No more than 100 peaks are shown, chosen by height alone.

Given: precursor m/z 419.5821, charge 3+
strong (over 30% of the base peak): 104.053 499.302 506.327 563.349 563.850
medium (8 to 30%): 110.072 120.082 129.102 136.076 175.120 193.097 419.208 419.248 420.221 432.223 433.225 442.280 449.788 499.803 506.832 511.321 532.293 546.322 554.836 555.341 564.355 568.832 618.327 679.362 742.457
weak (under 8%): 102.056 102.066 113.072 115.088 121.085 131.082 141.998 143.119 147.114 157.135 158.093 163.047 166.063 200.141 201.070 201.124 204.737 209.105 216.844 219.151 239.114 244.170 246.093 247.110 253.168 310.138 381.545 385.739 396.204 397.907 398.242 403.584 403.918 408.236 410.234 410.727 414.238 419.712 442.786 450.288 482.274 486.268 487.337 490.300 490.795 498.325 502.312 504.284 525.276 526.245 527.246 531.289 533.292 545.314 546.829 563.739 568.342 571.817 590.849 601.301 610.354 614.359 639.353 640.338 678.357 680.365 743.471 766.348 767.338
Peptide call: MNIRPSAAIRK (secure, 99%)
Chemical formula: C53H97N19O14S
Share of listed intensity explained: 44%
Cleavages seen: 6 of 10
From protein: Antitoxin (DEACI_1997, A0A8S0WZZ1)
Measured neutral mass: 1255.724 Da
Peak assignments: 104.053 imm M; 129.102 y1-H2O; 147.114 y1; 200.141 y3-NH3++; 244.170 y4++; 246.093 b2; 449.788 y8++; 450.288 y8++ isotope; 487.337 y4; 506.327 y9++; 506.832 y9++ isotope; 554.836 y10-NH3++; 555.341 y10-NH3++ isotope; 563.349 y10++; 563.850 y10++ isotope; 564.355 y10++ 2nd isotope; 742.457 y7

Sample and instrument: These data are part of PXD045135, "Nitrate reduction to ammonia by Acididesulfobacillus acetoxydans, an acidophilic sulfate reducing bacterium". The sample comes from Acididesulfobacillus acetoxydans. Sample conditions: strain: DSM 29876; material: cells; medium: anoxic basal medium with glycerol and yeast extract; time: mid-exponential phase; treatment: nitrate as electron acceptor (20 mM nitrate). Enzyme: trypsin. Mass spectrometer Orbitrap Exploris 480, fragmentation HCD.